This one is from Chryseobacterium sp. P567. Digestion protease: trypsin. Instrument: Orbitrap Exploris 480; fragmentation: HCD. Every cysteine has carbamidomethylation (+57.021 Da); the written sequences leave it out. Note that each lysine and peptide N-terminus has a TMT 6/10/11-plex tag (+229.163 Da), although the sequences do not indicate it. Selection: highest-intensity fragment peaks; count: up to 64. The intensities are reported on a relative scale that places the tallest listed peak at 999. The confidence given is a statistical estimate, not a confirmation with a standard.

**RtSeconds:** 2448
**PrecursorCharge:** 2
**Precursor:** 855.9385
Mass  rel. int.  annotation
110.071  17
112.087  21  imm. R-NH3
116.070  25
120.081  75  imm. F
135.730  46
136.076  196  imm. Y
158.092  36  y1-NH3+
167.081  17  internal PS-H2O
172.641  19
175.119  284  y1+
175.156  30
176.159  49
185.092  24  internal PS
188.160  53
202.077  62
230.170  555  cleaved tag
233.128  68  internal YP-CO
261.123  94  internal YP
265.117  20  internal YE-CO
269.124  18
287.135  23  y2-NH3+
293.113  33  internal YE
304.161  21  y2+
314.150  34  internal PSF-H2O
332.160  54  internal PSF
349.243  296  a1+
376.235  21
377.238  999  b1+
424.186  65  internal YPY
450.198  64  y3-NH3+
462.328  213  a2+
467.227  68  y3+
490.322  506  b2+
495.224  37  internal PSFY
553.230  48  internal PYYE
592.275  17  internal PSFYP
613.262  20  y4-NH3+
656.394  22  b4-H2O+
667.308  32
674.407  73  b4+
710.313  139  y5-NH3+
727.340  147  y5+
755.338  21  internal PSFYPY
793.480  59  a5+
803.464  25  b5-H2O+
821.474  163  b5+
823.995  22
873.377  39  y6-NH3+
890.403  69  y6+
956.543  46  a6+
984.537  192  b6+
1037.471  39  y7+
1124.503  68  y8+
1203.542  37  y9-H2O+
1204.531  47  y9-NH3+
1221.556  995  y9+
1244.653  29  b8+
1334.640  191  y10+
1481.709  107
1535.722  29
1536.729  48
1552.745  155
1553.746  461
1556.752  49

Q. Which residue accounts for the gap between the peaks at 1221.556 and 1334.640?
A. gap=113.084; residue=leucine or isoleucine (L/I); residue mass=113.084

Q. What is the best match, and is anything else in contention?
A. FIPSFYPYYER
Confidence in the match: 0.99
Runners-up: none

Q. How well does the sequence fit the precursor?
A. Error -1.9 ppm vs. calculated m/z 855.9401.

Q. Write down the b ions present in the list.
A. b1, b2, b4, b5, b6 and b8.

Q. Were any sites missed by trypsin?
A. Missed sites: 0.

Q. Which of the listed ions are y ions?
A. y1, y2, y3, y5, y6, y7, y8, y9 and y10.